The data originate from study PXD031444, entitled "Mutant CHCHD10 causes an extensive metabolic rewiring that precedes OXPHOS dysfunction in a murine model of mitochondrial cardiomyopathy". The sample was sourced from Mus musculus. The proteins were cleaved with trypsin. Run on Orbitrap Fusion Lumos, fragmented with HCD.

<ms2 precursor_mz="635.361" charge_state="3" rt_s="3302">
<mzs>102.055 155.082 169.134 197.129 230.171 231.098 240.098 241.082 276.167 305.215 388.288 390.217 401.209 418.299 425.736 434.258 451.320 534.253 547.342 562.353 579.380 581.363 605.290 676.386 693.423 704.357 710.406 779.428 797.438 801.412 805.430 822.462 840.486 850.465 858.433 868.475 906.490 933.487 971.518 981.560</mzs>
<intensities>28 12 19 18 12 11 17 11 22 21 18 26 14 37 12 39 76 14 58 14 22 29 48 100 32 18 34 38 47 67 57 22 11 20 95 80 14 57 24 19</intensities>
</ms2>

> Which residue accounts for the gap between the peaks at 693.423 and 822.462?
The spacing of 129.039 matches glutamate (E), whose residue mass is 129.043.

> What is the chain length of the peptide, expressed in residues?
It has 11 residues.

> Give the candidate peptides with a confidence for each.
[+304.2071]-LYESALTENQK[+304.2071]
Confidence: 0.99

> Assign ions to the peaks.
102.055 [immonium E] | 231.098 [TE internal] | 305.215 [whole tag] | 418.299 [b(1)] | 451.320 [y(1)] | 562.353 [y(2)-17] | 579.380 [y(2)] | 581.363 [b(2)] | 693.423 [y(3)] | 710.406 [b(3)] | 779.428 [b(4)-18] | 797.438 [b(4)] | 822.462 [y(4)] | 850.465 [b(5)-18] | 868.475 [b(5)] | 906.490 [y(5)-17] | 981.560 [b(6)]
Probable second peptide in the scan: [+304.2071]-ELEEQLGPVAEETR [z=3] - 276.167 [y(2)] | 534.253 [y(4)] | 547.342 [b(2)] | 605.290 [y(5)] | 676.386 [b(3)] | 704.357 [y(6)] | 801.412 [y(7)] | 805.430 [b(4)] | 858.433 [y(8)] | 933.487 [b(5)] | 971.518 [y(9)]